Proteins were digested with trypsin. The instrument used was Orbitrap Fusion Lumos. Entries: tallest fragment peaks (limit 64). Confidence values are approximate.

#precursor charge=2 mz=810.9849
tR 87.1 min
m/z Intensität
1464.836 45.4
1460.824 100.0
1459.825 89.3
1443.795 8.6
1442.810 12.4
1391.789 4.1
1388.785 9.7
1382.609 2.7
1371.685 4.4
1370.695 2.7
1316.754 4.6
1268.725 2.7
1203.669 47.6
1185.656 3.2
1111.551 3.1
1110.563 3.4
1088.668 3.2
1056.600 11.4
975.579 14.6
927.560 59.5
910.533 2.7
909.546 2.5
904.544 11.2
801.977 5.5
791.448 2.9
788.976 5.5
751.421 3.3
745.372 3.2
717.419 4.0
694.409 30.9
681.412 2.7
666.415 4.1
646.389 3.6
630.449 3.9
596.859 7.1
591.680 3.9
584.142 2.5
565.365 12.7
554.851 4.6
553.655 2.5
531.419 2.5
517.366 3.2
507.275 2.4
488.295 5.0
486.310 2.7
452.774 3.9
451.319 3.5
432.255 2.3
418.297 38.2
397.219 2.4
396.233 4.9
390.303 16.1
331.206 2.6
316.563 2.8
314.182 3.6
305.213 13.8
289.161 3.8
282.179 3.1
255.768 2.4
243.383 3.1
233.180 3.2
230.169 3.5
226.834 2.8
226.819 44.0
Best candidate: (tmtpro)-IFEPLALTTGVR
Reliability: 0.99
Calculated mass: 1619.9571 Da
Precursor mass error: -1.2 ppm
Bond coverage: 8 of 11
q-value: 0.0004
Assigned peaks: 927.56 is y9 | 1203.67 is y11 | 418.30 is b1 | 694.41 is b3 | 390.30 is a1 | 975.58 is b6 | 305.21 is intact tag | 565.37 is b2 | 1056.60 is y10 | 904.54 is b5 | 801.98 is parent-18^2+ | 666.42 is a3 | 717.42 is y7 | 314.18 is y3-17 | 646.39 is y6 | 1185.66 is y11-18 | 1088.67 is b7 | 282.18 is int(PLA) | 910.53 is y9-17 | 331.21 is y3 | 909.55 is y9-18 | 432.26 is y4